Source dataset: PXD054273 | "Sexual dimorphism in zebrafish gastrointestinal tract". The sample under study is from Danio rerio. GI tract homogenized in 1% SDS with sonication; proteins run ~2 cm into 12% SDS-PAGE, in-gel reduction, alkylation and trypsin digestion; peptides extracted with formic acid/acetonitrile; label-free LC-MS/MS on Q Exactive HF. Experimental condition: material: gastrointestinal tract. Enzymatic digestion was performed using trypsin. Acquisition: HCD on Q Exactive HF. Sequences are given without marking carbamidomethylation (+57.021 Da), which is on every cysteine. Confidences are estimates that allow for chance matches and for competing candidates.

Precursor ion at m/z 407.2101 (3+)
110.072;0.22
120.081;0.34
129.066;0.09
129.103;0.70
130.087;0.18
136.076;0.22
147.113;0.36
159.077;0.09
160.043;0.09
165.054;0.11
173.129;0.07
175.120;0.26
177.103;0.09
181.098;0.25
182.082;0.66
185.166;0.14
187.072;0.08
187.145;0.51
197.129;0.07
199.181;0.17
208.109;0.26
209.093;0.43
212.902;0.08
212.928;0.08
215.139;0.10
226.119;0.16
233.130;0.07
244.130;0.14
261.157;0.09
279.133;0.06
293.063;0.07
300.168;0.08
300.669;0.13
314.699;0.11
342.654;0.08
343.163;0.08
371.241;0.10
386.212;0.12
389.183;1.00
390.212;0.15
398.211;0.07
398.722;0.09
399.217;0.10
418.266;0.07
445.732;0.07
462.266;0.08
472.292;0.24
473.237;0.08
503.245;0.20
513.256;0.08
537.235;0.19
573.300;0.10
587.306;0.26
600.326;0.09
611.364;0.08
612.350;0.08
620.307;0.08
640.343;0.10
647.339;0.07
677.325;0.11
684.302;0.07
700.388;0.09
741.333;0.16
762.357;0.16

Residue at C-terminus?
K, lysine.

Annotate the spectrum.
y_1+ +K	147.113
y_4+ +GTI	418.266
y_6+ +ND	647.339
y_7+ +D	762.357
y_8++ +K	445.732
y_9++ +D	503.245
b_2+ +TL	215.139
y_1-H2O+	129.103
y_1-NH3+	130.087
b_2-H2O+	197.129
a_2+	187.145

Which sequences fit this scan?
TLDKDNDGTIK
Confidence: 99%

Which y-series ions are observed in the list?
y1, y4, y6, y7, y8 and y9.

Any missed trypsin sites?
No cut occurred after K4, so the count is 1.

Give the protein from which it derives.
Calpain small subunit 1a (capns1a, Q1LYC9), residues 193 to 203.